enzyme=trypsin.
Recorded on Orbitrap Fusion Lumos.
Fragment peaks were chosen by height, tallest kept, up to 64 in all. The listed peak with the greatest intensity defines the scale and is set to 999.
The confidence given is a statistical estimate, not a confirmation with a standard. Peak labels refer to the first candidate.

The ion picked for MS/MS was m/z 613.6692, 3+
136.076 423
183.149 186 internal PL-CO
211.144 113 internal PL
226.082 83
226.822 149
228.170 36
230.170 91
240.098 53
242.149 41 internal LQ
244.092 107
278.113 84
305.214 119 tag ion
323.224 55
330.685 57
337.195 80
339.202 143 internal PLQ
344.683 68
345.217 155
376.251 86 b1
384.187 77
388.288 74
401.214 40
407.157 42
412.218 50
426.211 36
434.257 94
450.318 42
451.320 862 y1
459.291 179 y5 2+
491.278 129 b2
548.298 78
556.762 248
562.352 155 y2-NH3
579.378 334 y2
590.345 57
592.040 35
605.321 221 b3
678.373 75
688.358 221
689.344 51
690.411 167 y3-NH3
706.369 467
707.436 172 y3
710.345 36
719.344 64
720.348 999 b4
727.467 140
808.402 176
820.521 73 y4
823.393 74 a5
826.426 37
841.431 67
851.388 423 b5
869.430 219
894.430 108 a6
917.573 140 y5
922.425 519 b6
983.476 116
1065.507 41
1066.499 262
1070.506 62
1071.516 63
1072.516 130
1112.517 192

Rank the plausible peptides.
[TMTpro]-ADNDMAPLQQK[TMTpro]
Certainty: almost certain

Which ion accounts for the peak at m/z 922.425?
At m/z 922.425 the ion is b6, which denotes the first 6 residues (ADNDMA), charge 1+.

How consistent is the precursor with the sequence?
The calculated m/z equals 613.6691; accordingly, the error equals +0.2 ppm.

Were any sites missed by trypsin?
Missed sites: 0.

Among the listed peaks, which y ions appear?
y1, y2, y3, y4 and y5.